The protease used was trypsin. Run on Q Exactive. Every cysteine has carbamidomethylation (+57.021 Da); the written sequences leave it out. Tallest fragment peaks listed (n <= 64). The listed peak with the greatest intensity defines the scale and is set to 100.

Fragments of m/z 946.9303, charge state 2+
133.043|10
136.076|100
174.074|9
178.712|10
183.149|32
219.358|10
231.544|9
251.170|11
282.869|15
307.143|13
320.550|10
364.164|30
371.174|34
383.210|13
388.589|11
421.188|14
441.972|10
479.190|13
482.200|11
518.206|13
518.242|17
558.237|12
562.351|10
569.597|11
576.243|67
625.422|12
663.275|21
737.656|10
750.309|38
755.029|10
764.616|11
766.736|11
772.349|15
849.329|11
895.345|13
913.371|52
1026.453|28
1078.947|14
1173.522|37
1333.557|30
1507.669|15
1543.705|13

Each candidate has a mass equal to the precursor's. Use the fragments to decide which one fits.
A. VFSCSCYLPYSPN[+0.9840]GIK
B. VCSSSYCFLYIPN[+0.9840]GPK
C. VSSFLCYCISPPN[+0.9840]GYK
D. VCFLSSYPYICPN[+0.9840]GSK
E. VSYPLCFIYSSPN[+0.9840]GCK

Answer: E, VSYPLCFIYSSPN[+0.9840]GCK.

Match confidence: firm
Ions assigned:
* 307.14 = y2
* 364.16 = y3
* 479.19 = y4
* 576.24 = y5
* 663.28 = y6
* 750.31 = y7
* 913.37 = y8
* 1026.45 = y9
* 1173.52 = y10
* 1333.56 = y11
* 772.35 = y13(2+)
* 371.17 = int. PLC
* 421.19 = int. LCF
* 518.24 = int. PLCF
* 133.04 = immonium C(cam)
* 136.08 = immonium Y